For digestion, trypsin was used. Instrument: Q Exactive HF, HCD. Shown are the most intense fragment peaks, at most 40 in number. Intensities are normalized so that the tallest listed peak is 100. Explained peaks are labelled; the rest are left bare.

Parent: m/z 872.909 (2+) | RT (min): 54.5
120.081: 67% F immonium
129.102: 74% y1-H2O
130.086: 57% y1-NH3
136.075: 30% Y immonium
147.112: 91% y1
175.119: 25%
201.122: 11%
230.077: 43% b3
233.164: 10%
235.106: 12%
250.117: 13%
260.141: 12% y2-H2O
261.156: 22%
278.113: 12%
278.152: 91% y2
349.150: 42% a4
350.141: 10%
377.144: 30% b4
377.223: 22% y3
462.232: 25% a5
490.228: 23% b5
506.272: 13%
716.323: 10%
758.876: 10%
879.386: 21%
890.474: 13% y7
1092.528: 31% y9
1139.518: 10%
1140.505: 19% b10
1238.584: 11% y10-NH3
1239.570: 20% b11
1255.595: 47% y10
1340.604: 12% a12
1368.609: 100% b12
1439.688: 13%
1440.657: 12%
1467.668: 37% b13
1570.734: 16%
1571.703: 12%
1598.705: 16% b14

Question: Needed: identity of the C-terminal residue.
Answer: The residue is lysine (K).

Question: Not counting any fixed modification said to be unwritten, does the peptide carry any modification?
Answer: None.

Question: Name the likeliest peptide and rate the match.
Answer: GGDFLYSDREVEVMK (0.99)

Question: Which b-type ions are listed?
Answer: b3, b4, b5, b10, b11, b12, b13 and b14.

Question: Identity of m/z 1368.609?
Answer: m/z 1368.609 is due to b12, that is, the first 12 residues (GGDFLYSDREVE), charge 1+.

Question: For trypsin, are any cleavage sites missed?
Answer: Yes; the enzyme missed 1, after R9.

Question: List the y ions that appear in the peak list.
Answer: y1, y2, y3, y7, y9 and y10.